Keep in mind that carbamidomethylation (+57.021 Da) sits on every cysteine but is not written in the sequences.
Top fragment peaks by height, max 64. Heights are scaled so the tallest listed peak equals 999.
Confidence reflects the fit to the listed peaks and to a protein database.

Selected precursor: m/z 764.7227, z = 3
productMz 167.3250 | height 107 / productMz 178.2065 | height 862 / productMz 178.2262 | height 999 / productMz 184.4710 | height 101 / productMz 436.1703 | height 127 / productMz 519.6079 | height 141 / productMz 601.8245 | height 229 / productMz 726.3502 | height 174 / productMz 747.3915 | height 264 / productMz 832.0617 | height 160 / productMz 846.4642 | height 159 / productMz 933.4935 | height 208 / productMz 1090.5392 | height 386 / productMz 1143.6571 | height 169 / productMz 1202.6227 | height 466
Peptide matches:
1) GK[GG]LGVCFDVPTASVTEIQEK [60%]
2) something unlisted [40%]
Precursor neutral mass: 2291.146 Da
Peak labels:
productMz 167.3250 | height 107 | id none / productMz 178.2065 | height 862 | id none / productMz 178.2262 | height 999 | id none / productMz 184.4710 | height 101 | id none / productMz 436.1703 | height 127 | id none / productMz 519.6079 | height 141 | id none / productMz 601.8245 | height 229 | id y11^2 / productMz 726.3502 | height 174 | id none / productMz 747.3915 | height 264 | id y6 / productMz 832.0617 | height 160 | id none / productMz 846.4642 | height 159 | id y7 / productMz 933.4935 | height 208 | id y8 / productMz 1090.5392 | height 386 | id b9 / productMz 1143.6571 | height 169 | id none / productMz 1202.6227 | height 466 | id y11

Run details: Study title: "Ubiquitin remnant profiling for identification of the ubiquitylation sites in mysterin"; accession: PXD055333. This one is from Homo sapiens. Sample details: strain: HEK293T; material: cells; genotype: mysterin wild type overexpression; extract: K-ε-GG ubiquitin remnant peptide enrichment. Proteins were digested with trypsin. Note that the data were acquired on Orbitrap Fusion Lumos with HCD fragmentation.